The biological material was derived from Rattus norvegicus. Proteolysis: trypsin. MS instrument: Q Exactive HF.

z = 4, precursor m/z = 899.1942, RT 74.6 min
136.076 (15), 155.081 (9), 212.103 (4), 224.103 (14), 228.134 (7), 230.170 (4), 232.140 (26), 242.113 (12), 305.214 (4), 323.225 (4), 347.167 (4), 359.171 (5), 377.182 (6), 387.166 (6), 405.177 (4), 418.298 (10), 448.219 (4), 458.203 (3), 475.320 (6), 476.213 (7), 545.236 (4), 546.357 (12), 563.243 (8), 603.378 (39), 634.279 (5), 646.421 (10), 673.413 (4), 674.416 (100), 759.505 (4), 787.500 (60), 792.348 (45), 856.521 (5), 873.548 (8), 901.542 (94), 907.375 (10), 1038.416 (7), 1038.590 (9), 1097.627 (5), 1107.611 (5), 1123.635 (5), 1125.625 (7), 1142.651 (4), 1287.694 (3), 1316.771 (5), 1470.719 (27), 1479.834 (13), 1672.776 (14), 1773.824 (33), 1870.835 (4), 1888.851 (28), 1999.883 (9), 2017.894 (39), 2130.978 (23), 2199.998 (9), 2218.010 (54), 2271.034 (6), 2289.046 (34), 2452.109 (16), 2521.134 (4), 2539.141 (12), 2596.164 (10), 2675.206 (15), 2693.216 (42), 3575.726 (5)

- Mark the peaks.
  y2 +GR 232.14, y3 +D 347.17, y4 +E 476.21, y5 +S 563.24, y6 +A 634.28, y8 +GT 792.35, y9 +D 907.38, y10 +M 1038.42, y11 +K[TMTpro] 1470.72, y13 +SD 1672.78, y14 +T 1773.82, y15 +D 1888.85, y16 +E 2017.89, y17 +L 2130.98, y18 +S 2218.01, y19 +A 2289.05, y20 +Y 2452.11, y21 +S 2539.14, y22 +G 2596.16, y23 +P 2693.22, b1 +[TMTpro]-L 418.30, b2 +G 475.32, b3 +A 546.36, b4 +G 603.38, b5 +A 674.42, b6 +L 787.50, b7 +N 901.54, b10 +PGS 1142.65, y4-H2O 458.20, y5-H2O 545.24, y15-H2O 1870.84, y16-H2O 1999.88, y18-H2O 2200.00, y19-H2O 2271.03, y21-H2O 2521.13, y23-H2O 2675.21, b9-NH3 1038.59, b10-NH3 1125.63, b11-H2O 1287.69, a5 646.42, a6 759.51, a7 873.55, int. PG 155.08, int. NP 212.10, int. PGS-H2O 224.10, int. LN 228.13, int. PGS 242.11, int. PGSY 405.18, imm. Y 136.08, tag ion 305.21

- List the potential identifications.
  [TMTpro]-LGAGALNPGSYASLEDTSDK[TMTpro]MDGTASEDGR
Reliability: almost certain

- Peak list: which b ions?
  b1, b2, b3, b4, b5, b6, b7 and b10.

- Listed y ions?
  y2, y3, y4, y5, y6, y8, y9, y10, y11, y13, y14, y15, y16, y17, y18, y19, y20, y21, y22 and y23.

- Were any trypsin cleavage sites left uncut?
  The count is 1, after K20.

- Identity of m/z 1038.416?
  m/z 1038.416 is y10: the last 10 residues (MDGTASEDGR), charge 1+.